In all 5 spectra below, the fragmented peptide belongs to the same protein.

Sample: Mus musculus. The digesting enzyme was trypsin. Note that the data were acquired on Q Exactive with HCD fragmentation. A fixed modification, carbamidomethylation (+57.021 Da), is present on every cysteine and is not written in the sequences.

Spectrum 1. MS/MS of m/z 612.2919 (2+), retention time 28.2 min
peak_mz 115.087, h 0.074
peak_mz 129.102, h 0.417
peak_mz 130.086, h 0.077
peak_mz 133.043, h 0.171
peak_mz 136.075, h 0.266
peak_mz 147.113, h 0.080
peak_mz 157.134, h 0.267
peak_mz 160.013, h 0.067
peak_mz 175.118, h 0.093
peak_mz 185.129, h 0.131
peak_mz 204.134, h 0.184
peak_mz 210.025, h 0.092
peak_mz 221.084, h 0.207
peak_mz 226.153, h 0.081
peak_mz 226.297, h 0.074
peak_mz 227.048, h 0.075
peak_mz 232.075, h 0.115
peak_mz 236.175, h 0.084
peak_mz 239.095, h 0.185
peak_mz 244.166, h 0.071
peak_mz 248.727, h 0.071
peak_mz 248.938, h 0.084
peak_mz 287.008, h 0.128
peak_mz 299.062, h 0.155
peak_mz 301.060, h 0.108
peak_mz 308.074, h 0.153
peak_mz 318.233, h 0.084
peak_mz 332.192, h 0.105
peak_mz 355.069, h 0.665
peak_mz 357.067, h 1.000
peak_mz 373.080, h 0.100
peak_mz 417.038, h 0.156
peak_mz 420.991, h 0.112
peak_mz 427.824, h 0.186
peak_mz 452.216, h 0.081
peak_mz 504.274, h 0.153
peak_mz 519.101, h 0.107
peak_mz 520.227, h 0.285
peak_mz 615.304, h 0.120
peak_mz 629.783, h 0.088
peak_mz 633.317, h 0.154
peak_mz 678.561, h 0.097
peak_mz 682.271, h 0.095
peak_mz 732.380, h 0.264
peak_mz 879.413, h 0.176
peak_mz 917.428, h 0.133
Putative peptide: LACM(+15.99)VETAQGK - firm
Peak identities: 147.113 -> y1, 204.134 -> y2, 332.192 -> y3, 504.274 -> y5, 633.317 -> y6, 732.380 -> y7, 879.413 -> y8, 520.227 -> y9^2, 185.129 -> b2, 129.102 -> y1-H2O, 130.086 -> y1-NH3, 615.304 -> y6-H2O, 157.134 -> a2, 133.043 -> C(cam) immonium

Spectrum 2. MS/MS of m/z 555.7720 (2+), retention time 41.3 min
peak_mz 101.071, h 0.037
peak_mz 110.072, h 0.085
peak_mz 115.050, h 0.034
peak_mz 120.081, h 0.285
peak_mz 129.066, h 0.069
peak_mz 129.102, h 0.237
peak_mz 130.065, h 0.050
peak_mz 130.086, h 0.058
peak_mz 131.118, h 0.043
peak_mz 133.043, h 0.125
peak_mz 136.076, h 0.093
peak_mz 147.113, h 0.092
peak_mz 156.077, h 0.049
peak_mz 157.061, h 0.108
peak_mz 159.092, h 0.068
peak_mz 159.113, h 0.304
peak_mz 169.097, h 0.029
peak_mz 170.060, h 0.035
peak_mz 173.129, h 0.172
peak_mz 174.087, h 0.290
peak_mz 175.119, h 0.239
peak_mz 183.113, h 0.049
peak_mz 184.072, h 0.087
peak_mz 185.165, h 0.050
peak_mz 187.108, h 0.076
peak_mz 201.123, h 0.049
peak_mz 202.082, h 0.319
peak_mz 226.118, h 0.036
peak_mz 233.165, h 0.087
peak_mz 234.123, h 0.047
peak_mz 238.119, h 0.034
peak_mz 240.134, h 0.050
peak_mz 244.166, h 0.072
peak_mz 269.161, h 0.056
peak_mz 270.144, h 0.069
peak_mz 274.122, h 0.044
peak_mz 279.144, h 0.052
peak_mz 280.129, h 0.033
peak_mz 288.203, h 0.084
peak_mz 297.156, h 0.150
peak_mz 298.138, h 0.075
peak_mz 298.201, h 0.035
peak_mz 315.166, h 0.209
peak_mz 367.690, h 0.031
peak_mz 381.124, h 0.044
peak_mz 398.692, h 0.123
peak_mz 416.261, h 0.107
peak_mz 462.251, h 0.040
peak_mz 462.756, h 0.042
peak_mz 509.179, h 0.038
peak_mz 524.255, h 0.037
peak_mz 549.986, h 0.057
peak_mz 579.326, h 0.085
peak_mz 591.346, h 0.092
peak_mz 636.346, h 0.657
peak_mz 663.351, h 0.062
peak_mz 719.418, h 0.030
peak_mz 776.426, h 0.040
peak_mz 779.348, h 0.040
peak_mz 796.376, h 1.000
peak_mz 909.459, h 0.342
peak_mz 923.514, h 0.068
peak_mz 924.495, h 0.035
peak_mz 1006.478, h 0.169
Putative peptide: NSLCGYQIR - firm
Peak identities: 175.119 -> y1, 288.203 -> y2, 416.261 -> y3, 579.326 -> y4, 636.346 -> y5, 796.376 -> y6, 398.692 -> y6^2, 909.459 -> y7, 202.082 -> b2, 315.166 -> b3, 779.348 -> y6-NH3, 184.072 -> b2-H2O, 297.156 -> b3-H2O, 298.138 -> b3-NH3, 174.087 -> a2, 173.129 -> int(SL-CO), 183.113 -> int(SL-H2O), 201.123 -> int(SL), 274.122 -> int(LC), 381.124 -> int(CGY), 509.179 -> int(CGYQ), 101.071 -> Q immonium, 133.043 -> C(cam) immonium, 136.076 -> Y immonium

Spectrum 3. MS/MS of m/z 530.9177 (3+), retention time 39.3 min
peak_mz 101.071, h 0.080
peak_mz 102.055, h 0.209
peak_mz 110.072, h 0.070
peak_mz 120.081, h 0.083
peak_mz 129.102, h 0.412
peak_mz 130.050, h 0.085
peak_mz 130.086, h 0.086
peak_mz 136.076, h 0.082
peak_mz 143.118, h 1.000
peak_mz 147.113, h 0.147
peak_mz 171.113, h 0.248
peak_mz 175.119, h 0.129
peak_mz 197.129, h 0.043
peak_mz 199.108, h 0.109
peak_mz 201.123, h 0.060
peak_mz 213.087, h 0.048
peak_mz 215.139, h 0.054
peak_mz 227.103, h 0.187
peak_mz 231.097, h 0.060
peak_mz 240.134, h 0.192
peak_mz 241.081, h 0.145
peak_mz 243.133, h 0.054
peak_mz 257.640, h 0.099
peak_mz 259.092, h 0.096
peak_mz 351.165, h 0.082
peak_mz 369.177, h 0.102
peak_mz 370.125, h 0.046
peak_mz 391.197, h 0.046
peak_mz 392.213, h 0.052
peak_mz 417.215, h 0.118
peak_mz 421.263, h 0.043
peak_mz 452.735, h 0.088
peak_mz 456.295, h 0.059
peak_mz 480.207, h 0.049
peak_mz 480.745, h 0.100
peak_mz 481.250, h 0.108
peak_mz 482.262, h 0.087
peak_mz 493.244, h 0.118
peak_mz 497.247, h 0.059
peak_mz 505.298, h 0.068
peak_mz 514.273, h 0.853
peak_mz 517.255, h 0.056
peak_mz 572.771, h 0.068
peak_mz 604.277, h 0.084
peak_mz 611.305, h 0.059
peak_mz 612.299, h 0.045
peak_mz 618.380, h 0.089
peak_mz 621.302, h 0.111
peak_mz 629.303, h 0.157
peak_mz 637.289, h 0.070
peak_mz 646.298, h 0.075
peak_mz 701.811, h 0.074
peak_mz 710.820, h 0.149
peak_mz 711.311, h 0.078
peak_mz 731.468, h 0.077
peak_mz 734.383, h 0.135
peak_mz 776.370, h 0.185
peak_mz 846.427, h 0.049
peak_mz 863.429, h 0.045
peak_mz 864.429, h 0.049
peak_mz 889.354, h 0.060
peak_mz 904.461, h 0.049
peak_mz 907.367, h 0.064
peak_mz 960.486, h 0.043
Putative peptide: GLEEEEKFDPNQR - firm
Peak identities: 175.119 -> y1, 417.215 -> y3, 514.273 -> y4, 257.640 -> y4^2, 629.303 -> y5, 776.370 -> y6, 904.461 -> y7, 452.735 -> y7^2, 517.255 -> y8^2, 646.298 -> y10^2, 710.820 -> y11^2, 171.113 -> b2, 497.247 -> y4-NH3, 572.771 -> y9-H2O^2, 637.289 -> y10-H2O^2, 701.811 -> y11-H2O^2, 143.118 -> a2, 213.087 -> int(DP), 215.139 -> int(LE-CO), 231.097 -> int(EE-CO), 241.081 -> int(EE-H2O), 243.133 -> int(LE), 259.092 -> int(EE), 391.197 -> int(KFD), 101.071 -> Q immonium, 102.055 -> E immonium, 120.081 -> F immonium
Looks chimeric with: EKELEPELQCSVK (3+), giving 147.113 -> y1, 493.244 -> y4, 621.302 -> y5, 734.383 -> y6, 863.429 -> y7, 960.486 -> y8

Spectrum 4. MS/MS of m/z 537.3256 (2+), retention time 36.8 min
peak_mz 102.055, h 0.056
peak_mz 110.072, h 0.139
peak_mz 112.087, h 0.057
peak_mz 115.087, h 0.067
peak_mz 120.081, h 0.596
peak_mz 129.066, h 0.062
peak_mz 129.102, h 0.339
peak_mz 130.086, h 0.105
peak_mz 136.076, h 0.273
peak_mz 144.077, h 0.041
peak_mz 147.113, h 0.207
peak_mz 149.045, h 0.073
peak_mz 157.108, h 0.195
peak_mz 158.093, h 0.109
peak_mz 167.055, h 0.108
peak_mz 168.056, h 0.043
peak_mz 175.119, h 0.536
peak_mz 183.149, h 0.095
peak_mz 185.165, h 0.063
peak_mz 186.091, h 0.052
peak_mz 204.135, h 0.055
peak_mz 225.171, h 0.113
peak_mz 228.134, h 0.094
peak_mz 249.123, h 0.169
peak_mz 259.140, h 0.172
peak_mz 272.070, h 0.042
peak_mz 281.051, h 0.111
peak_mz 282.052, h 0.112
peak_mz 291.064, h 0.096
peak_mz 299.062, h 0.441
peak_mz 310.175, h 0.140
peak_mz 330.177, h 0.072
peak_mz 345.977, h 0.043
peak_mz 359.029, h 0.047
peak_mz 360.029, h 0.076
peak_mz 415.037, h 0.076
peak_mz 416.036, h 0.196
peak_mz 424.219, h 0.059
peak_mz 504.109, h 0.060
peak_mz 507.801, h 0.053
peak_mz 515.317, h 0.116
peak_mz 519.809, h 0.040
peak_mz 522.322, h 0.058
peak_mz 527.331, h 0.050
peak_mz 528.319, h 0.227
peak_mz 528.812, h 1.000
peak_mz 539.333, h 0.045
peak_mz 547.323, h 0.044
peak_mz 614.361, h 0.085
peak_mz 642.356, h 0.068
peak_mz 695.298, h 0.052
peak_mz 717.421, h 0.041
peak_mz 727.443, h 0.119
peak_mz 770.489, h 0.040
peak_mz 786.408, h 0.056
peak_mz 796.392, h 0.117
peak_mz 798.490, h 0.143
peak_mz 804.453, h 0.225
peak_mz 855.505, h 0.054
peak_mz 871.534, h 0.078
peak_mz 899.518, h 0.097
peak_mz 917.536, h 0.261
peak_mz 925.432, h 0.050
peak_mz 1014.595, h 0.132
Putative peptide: RISAVSLATR - firm
Peak identities: 175.119 -> y1, 547.323 -> y5, 717.421 -> y7, 804.453 -> y8, 917.536 -> y9, 527.331 -> b5, 614.361 -> b6, 727.443 -> b7, 798.490 -> b8, 899.518 -> b9, 157.108 -> y1-H2O, 158.093 -> y1-NH3, 259.140 -> y2-NH3, 330.177 -> y3-NH3, 770.489 -> a8, 871.534 -> a9, 528.319 -> parent-H2O^2, 528.812 -> parent-NH3^2, 112.087 -> R-NH3 immonium

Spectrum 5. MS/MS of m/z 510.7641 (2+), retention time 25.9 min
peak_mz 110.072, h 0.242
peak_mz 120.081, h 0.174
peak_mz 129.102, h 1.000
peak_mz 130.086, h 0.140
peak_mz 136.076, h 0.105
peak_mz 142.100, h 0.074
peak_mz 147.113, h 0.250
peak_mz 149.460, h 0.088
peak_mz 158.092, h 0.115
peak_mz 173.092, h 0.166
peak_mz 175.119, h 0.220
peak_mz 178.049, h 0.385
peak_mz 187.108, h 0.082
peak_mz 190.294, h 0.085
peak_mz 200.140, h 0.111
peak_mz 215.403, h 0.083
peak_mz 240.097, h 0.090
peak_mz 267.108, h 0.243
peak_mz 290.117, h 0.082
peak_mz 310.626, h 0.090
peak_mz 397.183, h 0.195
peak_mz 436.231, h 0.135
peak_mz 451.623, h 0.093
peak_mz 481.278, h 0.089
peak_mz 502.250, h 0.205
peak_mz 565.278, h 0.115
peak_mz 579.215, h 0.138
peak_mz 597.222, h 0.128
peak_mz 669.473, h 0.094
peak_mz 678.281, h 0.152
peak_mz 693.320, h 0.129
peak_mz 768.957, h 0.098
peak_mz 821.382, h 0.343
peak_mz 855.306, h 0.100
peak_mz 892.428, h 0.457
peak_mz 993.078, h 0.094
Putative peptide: KAQQEGGFR - firm
Peak identities: 175.119 -> y1, 436.231 -> y4, 565.278 -> y5, 693.320 -> y6, 821.382 -> y7, 892.428 -> y8, 200.140 -> b2, 158.092 -> y1-NH3, 502.250 -> parent-NH3^2, 120.081 -> F immonium

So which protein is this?
ATP-dependent RNA helicase DHX29 (Dhx29, Q6PGC1).

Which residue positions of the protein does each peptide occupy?
GLEEEEKFDPNQR (249-261), RISAVSLATR (631-640), NSLCGYQIR (655-663), KAQQEGGFR (1146-1154), LACMVETAQGK (1239-1249).

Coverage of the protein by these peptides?
Coverage: 52 of 1365 residues, 4%.